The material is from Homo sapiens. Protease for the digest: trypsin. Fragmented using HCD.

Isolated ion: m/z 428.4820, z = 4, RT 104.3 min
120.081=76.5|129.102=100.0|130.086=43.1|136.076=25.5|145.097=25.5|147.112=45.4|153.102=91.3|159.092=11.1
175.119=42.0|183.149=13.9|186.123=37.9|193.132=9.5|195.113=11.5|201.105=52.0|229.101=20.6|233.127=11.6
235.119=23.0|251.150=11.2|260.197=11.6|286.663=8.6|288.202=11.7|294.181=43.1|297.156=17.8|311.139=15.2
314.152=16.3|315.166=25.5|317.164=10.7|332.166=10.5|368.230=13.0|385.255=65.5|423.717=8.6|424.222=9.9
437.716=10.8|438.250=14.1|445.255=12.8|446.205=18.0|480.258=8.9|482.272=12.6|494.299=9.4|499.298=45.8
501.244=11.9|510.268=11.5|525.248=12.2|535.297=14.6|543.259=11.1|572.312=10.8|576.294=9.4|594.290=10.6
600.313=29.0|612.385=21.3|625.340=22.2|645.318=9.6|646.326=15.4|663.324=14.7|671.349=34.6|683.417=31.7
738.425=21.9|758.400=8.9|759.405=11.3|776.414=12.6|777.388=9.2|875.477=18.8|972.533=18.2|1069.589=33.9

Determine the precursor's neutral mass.
Computed: 1709.899 Da. Method: (m/z − 1.00728) × 4.

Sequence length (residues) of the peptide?
It contains 15 residues.

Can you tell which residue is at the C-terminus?
K, lysine.

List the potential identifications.
VPMGKEPPHLMSIFK
Confidence: 0.99

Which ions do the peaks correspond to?
immonium F 120.08, y1-18 129.10, y1-17 130.09, y1 147.11, y2 294.18, int GKE-18 297.16, int LMS-18 314.15, int GKE 315.17, int MGK 317.16, int LMS 332.17, precursor-17(4+) 424.22, y7(2+) 438.25, int PPHL 445.26, int MGKE 446.21, y4 494.30, y9(2+) 535.30, int PMGKE 543.26, int PPHLM 576.29, b11-18(2+) 600.31, y5 625.34, y6 738.43, y7 875.48, y8 972.53, y9 1069.59

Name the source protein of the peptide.
Villin-1 (VIL1, P09327), residues 479 to 493.

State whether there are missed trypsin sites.
1 altogether: after K5.

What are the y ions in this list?
y1, y2, y4, y5, y6, y7, y8 and y9.